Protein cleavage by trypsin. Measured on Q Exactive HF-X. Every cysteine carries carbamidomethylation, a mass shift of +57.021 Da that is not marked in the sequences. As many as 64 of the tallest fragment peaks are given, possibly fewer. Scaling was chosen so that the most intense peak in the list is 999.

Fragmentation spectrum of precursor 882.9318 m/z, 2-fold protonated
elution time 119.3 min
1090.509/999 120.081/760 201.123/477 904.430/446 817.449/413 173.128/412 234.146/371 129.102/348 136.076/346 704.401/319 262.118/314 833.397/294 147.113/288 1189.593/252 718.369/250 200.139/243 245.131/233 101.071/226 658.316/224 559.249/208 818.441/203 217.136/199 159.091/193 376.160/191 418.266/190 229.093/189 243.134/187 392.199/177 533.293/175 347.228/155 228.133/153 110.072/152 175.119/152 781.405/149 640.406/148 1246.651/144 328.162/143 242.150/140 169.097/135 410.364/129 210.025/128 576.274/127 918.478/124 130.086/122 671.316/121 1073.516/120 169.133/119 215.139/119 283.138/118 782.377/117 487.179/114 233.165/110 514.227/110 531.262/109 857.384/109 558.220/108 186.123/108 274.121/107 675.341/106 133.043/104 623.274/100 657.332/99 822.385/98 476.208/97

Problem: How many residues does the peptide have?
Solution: The peptide has 16 residues.

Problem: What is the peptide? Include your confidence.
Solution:
- SLFNNVWADNADAISK, confident

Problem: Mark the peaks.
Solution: 1090.51 -> y(10) | 120.08 -> imm. F | 201.12 -> b(2) | 904.43 -> y(9) | 173.13 -> a(2) | 234.15 -> y(2) | 129.10 -> y(1)-H2O | 262.12 -> internal FN | 833.40 -> y(8) | 147.11 -> y(1) | 1189.59 -> y(11) | 718.37 -> y(7) | 658.32 -> b(6)-NH3 | 559.25 -> b(5)-NH3 | 159.09 -> imm. W | 376.16 -> internal FNN | 418.27 -> y(4) | 229.09 -> internal NN | 533.29 -> y(5) | 347.23 -> y(3) | 328.16 -> internal NNV | 576.27 -> b(5) | 130.09 -> y(1)-NH3 | 675.34 -> b(6) | 657.33 -> b(6)-H2O

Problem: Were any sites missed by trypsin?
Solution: None present.

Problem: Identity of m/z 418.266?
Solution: The peak at m/z 418.266 is the ion y(4), which here means the last 4 residues (AISK), charge 1+.